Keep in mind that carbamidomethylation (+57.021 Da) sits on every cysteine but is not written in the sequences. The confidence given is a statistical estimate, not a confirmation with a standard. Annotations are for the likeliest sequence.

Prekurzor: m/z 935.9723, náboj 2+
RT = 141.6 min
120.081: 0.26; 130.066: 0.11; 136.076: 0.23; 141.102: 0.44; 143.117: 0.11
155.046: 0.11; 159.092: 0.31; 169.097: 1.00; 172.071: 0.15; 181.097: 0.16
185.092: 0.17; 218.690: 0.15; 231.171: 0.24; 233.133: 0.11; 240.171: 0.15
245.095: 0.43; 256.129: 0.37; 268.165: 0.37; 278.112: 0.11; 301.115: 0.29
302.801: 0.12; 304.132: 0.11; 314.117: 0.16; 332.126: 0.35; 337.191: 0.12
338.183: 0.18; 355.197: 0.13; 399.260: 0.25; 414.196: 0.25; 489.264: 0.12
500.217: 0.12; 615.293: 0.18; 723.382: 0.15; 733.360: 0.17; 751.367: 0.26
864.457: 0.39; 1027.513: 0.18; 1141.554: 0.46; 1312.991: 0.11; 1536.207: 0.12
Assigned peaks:
mz,ion
136.076,immonium Y
155.046,b2-NH3+
172.071,b2+
231.171,y2+
256.129,int SPA
268.165,int PAV
301.115,b3+
314.117,int PM(+15.99)S-H2O
332.126,int PM(+15.99)S
338.183,int ISH
355.197,int SPAV
399.260,y4+
414.196,b4+
500.217,int PM(+15.99)SPA
723.382,a7+
733.360,b7-H2O+
751.367,b7+
864.457,b8+
1027.513,b9+
1141.554,b10+
Likeliest peptide: GNELISHLYNPM(+15.99)SPAVL
Certainty: almost certain, 98%
Could also be: nothing close
Chemical formula: C83H131N21O26S | Explained intensity: 52% | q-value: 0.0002 | Source protein: Phosphoenolpyruvate-protein phosphotransferase (ptsI, B4EZR7) | Protein positions: 466-482 | Taxon: Proteus mirabilis | Termini: one end was not made by the enzyme | Stretches of unproven order: G1-N2, I5-H7, P11-S13, P14-A15, V16-L17

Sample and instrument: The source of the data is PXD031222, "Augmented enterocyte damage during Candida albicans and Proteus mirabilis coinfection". Organisms in this study: Candida albicans and Proteus mirabilis HI4320. The sample: strain: HI4320; medium: KBM cell culture medium; treatment: none (unconditioned medium); time: 5 h. The digestion used trypsin. The instrument in this experiment was Q Exactive HF.